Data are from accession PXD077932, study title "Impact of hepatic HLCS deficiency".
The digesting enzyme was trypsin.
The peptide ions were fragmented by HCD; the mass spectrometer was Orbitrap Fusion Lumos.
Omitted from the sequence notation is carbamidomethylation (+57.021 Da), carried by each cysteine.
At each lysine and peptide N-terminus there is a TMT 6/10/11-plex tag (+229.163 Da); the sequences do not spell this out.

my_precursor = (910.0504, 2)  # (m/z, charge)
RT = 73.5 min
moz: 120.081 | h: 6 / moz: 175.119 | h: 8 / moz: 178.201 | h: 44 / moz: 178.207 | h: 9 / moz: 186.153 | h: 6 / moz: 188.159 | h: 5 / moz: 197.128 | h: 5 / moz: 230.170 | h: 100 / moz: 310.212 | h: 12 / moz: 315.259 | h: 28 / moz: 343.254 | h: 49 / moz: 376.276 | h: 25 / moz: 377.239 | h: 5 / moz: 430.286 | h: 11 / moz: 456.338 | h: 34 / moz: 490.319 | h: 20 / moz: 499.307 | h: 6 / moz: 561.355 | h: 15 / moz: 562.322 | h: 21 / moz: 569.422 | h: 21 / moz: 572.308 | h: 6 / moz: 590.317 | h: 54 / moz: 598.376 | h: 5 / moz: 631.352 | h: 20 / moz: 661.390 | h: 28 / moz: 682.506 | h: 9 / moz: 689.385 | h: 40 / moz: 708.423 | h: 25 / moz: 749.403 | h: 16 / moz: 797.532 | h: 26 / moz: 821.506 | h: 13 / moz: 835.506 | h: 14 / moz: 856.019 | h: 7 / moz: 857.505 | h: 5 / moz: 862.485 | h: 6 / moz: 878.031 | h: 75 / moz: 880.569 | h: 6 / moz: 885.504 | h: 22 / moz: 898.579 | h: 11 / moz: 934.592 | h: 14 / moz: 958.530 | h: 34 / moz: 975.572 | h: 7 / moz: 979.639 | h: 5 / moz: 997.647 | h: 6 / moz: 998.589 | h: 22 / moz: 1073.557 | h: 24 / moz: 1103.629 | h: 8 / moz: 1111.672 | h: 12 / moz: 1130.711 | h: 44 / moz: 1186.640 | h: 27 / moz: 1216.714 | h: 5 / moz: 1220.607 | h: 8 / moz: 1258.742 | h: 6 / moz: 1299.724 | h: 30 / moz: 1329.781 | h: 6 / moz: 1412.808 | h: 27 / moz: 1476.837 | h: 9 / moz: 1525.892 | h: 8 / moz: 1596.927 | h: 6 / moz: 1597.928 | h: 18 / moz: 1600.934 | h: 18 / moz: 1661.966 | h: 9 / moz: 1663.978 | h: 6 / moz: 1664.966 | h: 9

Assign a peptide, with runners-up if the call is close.
LSCVPVLIFANK - very high

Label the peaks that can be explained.
120.08 (immonium F) | 230.17 (whole tag) | 310.21 (int(PVL)) | 315.26 (a1) | 343.25 (b1) | 376.28 (y1) | 430.29 (b2) | 490.32 (y2) | 561.36 (y3) | 562.32 (a3) | 572.31 (b3-H2O) | 590.32 (b3) | 661.39 (a4) | 689.39 (b4) | 708.42 (y4) | 821.51 (y5) | 857.51 (a6) | 885.50 (b6) | 934.59 (y6) | 998.59 (b7) | 1111.67 (b8) | 1130.71 (y8) | 1258.74 (b9) | 1329.78 (b10) | 1476.84 (y11)
Further peaks fit a co-eluting peptide: LLLLDTVTM(+15.99)QVTAR/2 at m/z 910.03, with 175.12 (y1) | 456.34 (b2) | 569.42 (b3) | 682.51 (b4) | 797.53 (b5) | 898.58 (b6) | 997.65 (b7)